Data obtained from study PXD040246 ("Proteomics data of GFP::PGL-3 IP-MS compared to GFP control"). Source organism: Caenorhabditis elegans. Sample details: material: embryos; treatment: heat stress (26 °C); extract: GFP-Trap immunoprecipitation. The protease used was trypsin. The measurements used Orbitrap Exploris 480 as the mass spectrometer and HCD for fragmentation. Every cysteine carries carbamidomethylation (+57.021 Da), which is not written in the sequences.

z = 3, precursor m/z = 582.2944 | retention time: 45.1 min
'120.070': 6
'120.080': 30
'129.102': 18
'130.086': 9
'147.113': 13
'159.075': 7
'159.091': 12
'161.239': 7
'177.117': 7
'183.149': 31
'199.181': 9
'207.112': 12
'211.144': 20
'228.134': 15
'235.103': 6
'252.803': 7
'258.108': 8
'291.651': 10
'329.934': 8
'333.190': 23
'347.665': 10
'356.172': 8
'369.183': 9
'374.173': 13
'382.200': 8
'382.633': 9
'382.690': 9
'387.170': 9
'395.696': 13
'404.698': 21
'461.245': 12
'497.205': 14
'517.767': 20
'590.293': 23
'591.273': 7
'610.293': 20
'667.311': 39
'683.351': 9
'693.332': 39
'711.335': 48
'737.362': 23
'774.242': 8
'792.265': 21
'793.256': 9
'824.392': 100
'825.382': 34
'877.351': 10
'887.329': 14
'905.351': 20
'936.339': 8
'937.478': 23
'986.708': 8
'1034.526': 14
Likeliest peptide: NSTHGLTPLSFEQWK, probability 0.99
Theoretical neutral mass: 1743.8580 Da
Precursor error: +1.9 ppm
Backbone bonds with an ion: 10 of 14
Protein match: Non-structural maintenance of chromosomes element 4 (nse-4, Q9XTV3)
Residues: 367-381
Organism: Caenorhabditis elegans
Observed mass: 1743.861 Da
Fragment assignments:
imm. F 120.080
y1-H2O 129.102
y1-NH3 130.086
y1 147.113
imm. W 159.091
int(PL-CO) 183.149
int(PL) 211.144
int(EQ) 258.108
y2 333.190
b7-NH3++ 347.665
b7++ 356.172
y5++ 369.183
b8-H2O++ 395.696
b8++ 404.698
y3 461.245
b5 497.205
y8++ 517.767
y4 590.293
b6 610.293
b7-H2O 693.332
b7 711.335
y5 737.362
y6 824.392
y7 937.478
y8 1034.526